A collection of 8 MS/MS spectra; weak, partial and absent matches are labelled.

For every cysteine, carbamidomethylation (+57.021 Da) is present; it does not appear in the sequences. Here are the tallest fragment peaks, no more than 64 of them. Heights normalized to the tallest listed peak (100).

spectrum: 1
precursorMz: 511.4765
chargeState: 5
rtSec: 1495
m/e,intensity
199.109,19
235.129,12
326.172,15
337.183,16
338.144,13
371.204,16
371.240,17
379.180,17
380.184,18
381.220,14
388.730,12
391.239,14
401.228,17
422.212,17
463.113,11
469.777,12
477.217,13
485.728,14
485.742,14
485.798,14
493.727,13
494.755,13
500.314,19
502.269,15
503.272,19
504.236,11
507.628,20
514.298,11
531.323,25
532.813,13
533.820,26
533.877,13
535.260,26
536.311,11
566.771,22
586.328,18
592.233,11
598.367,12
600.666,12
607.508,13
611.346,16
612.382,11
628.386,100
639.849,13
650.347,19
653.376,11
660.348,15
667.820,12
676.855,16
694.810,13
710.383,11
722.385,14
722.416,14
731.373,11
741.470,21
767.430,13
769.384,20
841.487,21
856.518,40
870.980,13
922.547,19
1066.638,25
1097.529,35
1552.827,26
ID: VYKGPDHPHEAQKPLDLPIRDK (0.90)
Mods: none; Monoisotopic mass: 2552.3500 Da; Explained intensity: 29%; Species: Arabidopsis thaliana
Peaks accounted for:
- 628.386: y(5)
- 533.820: y(9)++
- 531.323: y(4)
- 1066.638: y(9)
- 741.470: y(6)
- 586.328: y(15)+++
- 371.240: y(6)++
- 611.346: y(5)-NH3
- 326.172: internal PLD
- 660.348: b(6)
- 391.239: b(3)
- 536.311: internal PLDLP
- 653.376: y(11)-NH3++
- 514.298: y(4)-NH3

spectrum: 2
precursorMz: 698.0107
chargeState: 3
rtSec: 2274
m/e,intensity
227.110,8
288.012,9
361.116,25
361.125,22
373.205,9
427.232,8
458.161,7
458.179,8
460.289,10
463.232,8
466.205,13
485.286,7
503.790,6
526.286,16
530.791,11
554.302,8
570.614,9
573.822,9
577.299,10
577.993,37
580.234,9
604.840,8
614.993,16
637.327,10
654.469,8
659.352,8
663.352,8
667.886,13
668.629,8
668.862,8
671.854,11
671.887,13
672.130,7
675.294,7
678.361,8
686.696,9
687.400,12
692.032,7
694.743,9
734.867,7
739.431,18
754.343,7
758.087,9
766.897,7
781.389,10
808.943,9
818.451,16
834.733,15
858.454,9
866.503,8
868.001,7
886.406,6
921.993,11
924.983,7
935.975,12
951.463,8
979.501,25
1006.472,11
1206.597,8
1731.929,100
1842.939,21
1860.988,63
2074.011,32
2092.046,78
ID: CAEPWIEVKFENEKQGK (0.90)
Mods: only the fixed ones; Monoisotopic mass: 2091.0095 Da; Explained intensity: 40%; Species: Arabidopsis thaliana
Peaks accounted for:
- 1731.929: y(14)
- 2092.046: p
- 1860.988: y(15)
- 361.116: b(3)
- 979.501: y(8)
- 1842.939: y(15)-H2O
- 921.993: y(15)-H2O++
- 460.289: y(4)
- 808.943: y(13)-H2O++
- 659.352: y(11)-H2O++
- 554.302: y(9)++
- 458.179: b(4)
- 886.406: b(7)

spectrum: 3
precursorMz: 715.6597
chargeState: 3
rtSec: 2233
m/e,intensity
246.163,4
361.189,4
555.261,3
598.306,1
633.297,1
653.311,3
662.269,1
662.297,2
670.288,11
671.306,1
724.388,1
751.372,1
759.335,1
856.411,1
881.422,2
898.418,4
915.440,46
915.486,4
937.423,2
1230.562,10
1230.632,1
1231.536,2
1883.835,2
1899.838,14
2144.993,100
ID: RDYAFVEFSDPRDADDAR (0.90)
Mods: none; Monoisotopic mass: 2143.9559 Da; Explained intensity: 91%
Peaks accounted for:
- 2144.993: p
- 915.440: y(8)
- 1899.838: b(16)
- 670.288: internal PRDADD
- 1230.562: b(10)
- 246.163: y(2)
- 361.189: y(3)
- 898.418: y(8)-NH3
- 555.261: internal PRDAD
- 653.311: b(5)
- 881.422: b(7)
- 937.423: y(16)++
- 662.269: y(6)

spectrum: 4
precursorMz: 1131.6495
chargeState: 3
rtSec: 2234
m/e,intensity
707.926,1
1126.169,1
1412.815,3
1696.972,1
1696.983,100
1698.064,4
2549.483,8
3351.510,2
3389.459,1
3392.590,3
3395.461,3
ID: EGVIPILTLTCTLSVVEKFKSGEIPIRPPAK (0.60)
Peaks accounted for:
- 1696.972: b(16)

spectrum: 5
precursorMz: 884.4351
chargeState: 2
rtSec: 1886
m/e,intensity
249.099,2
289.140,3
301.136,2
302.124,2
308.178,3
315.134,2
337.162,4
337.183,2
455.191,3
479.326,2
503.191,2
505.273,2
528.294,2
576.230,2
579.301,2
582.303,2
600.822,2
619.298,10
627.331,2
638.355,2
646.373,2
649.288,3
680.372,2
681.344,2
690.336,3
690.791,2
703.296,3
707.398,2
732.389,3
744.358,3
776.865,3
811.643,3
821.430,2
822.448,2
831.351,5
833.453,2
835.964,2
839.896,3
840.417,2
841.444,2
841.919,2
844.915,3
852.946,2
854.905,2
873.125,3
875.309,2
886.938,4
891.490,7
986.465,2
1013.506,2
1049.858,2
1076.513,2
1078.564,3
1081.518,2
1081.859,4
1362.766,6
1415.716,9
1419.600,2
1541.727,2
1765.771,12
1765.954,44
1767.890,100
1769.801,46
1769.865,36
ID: HQASVNAIAWAPQSCK (0.90)
Mods: only the fixed ones; Monoisotopic mass: 1766.8522 Da; Explained intensity: 31%
Peaks accounted for:
- 1767.890: p
- 619.298: y(5)
- 1078.564: b(10)
- 289.140: y(2)-H2O
- 690.336: y(6)
- 249.099: b(2)-NH3
- 821.430: b(8)

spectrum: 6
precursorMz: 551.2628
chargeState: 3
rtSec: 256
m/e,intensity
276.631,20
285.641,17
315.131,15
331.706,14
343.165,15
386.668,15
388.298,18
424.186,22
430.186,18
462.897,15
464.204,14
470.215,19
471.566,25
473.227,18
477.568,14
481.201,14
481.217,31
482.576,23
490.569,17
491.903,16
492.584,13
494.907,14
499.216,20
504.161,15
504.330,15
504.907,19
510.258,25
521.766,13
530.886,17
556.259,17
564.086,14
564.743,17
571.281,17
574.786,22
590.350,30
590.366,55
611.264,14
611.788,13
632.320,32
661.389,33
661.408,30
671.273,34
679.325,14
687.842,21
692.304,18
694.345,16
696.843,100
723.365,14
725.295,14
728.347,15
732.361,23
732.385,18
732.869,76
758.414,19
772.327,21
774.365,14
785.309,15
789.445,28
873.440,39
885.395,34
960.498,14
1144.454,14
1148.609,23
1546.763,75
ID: STAEDANSSGDDKKVK (0.90)
Mods: none; Monoisotopic mass: 1650.7697 Da; Explained intensity: 23%
Peaks accounted for:
- 696.843: y(13)++
- 1546.763: y(15)-H2O
- 671.273: b(7)-H2O
- 632.320: y(12)++
- 1148.609: y(11)
- 732.361: y(14)++
- 687.842: y(13)-H2O++
- 774.365: y(15)-NH3++
- 723.365: y(14)-H2O++

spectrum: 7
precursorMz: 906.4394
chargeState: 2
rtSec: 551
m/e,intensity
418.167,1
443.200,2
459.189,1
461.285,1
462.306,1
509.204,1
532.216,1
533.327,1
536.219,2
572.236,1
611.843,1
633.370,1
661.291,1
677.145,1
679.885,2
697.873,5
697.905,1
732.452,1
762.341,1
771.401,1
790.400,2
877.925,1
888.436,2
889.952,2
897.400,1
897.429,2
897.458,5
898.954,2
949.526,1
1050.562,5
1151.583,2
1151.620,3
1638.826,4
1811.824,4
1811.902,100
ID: SSGGETAATTTTNTASAKR (0.90)
Mods: none; Monoisotopic mass: 1810.8657 Da; Explained intensity: 75%
Peaks accounted for:
- 1811.902: p
- 1050.562: y(10)
- 697.873: y(14)++
- 1151.620: y(11)
- 897.429: p-H2O++
- 949.526: y(9)
- 661.291: b(8)
- 418.167: b(5)
- 633.370: y(6)
- 461.285: y(4)
- 762.341: b(9)
- 572.236: b(7)-H2O

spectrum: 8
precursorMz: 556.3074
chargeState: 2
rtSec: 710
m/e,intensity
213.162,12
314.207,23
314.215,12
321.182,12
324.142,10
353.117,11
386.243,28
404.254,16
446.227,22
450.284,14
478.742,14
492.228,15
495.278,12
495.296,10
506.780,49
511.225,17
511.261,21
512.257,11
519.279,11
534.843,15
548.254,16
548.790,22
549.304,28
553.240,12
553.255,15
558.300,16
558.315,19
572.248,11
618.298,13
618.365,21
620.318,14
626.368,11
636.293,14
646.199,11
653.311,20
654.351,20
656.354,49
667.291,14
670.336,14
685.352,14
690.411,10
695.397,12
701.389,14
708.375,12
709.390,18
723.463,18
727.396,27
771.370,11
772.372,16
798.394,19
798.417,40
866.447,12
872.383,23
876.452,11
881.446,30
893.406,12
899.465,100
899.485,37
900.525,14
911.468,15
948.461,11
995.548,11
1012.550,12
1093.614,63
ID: VLTAAHDGTVK (0.99)
Mods: none; Monoisotopic mass: 1110.6033 Da; Explained intensity: 26%
Peaks accounted for:
- 899.465: y(9)
- 506.780: y(10)++
- 798.417: y(8)
- 386.243: y(4)-H2O
- 314.207: b(3)
- 404.254: y(4)
- 708.375: b(7)
- 213.162: b(2)
- 1012.550: y(10)
- 866.447: b(9)
- 519.279: y(5)

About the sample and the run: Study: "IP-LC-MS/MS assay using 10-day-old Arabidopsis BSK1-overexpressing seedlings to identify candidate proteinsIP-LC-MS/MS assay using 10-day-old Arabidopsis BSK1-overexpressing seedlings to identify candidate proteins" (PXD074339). The sample material stems from Arabidopsis thaliana. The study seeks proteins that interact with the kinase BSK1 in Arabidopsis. Seedling proteins extracted in sucrose/Tris buffer, anti-GFP magnetic bead immunoprecipitation, DTT reduction, iodoacetamide alkylation, trypsin digestion; Easy-nLC 1200 coupled to timsTOF Pro LC-MS/MS. Sample conditions: material: seedlings; time: 10 days; extract: anti-GFP immunoprecipitation. Digestion: trypsin. Fragmentation: CID; instrument: timsTOF Pro.